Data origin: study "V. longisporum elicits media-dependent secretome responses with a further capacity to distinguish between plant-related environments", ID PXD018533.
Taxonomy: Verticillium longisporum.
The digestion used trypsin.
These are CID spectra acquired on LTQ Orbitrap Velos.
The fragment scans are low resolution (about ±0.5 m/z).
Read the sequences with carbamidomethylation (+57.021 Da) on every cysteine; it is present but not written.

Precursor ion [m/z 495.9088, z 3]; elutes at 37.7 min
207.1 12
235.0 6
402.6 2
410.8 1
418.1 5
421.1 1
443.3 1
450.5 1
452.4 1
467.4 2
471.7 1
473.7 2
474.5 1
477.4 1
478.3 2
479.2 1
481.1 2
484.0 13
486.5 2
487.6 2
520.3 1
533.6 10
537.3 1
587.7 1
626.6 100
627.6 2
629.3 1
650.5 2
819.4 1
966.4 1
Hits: {"SFWVYADDAQKR": "highly likely, 90%"}
Modified residues: none | Theoretical neutral mass: 1484.7048 Da | Mass error: -0.2 ppm | Cleavages seen: 2 of 11 | Observed mass: 1484.705 Da
Assignments: a(2) 207.1, b(2) 235.0, y(10)(3+) 418.1, y(8)(2+) or b(8)-H2O(2+) 484.0, y(9)(2+) 533.6, y(10)(2+) 626.6